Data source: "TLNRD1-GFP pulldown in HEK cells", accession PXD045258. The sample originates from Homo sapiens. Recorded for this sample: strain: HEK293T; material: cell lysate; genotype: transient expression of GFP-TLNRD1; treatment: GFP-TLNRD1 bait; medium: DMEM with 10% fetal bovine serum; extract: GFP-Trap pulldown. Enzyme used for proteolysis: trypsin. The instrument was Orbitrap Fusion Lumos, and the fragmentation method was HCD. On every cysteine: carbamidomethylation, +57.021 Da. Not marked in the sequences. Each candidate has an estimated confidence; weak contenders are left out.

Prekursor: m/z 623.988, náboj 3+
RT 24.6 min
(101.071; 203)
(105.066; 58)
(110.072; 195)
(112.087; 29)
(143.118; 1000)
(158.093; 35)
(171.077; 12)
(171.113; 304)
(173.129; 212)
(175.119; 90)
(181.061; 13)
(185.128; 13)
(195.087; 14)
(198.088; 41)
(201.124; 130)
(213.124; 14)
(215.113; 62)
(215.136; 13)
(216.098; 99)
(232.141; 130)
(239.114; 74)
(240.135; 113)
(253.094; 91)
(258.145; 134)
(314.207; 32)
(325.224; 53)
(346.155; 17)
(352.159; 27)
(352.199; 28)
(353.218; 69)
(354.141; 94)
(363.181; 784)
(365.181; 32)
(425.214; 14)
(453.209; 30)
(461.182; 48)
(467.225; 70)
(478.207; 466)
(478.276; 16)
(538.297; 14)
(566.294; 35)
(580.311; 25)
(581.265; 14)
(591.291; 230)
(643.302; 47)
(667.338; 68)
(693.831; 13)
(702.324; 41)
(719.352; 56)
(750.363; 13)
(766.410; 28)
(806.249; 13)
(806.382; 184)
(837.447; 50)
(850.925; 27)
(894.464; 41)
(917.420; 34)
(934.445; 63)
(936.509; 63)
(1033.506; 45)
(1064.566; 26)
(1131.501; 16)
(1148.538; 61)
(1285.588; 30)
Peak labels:
| m/z | ion |
|---|---|
| 175.119 | y1 |
| 232.141 | y2 |
| 363.181 | y3 |
| 478.207 | y4 |
| 591.291 | y5 |
| 719.352 | y6 |
| 806.382 | y7 |
| 934.445 | y8 |
| 1033.506 | y9 |
| 1148.538 | y10 |
| 1285.588 | y11 |
| 643.302 | y11^2 |
| 693.831 | y12^2 |
| 750.363 | y13^2 |
| 171.113 | b2 |
| 258.145 | b3 |
| 837.447 | b8 |
| 936.509 | b9 |
| 1064.566 | b10 |
| 158.093 | y1-NH3 |
| 215.113 | y2-NH3 |
| 346.155 | y3-NH3 |
| 461.182 | y4-NH3 |
| 702.324 | y6-NH3 |
| 917.420 | y8-NH3 |
| 1131.501 | y10-NH3 |
| 240.135 | b3-H2O |
| 353.218 | b4-H2O |
| 143.118 | a2 |
| 173.129 | LS-CO internal |
| 198.088 | QS-H2O internal |
| 201.124 | LS internal |
| 216.098 | QS internal |
| 239.114 | TH internal |
| 253.094 | HD internal |
| 314.207 | LSI internal |
| 352.159 | HDV internal |
| 352.199 | LTH internal |
| 354.141 | THD internal |
| 453.209 | THDV internal |
| 467.225 | LTHD internal |
| 101.071 | Q immonium |
| 110.072 | H immonium |
| 112.087 | R-NH3 immonium |
Possible peptides:
1. GLSILTHDVQSQLN[Deamidated]MGR - 0.99
Mods: deamidation on N14
Matched intensity: 92%
Bonds covered: 15 of 16
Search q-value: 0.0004
Protein match: Talin rod domain-containing protein 1 (TLNRD1, Q9H1K6)
Location: 88-104
Organism: Homo sapiens
Neutral mass: 1868.942 Da
Stretches of unproven order: G1-L2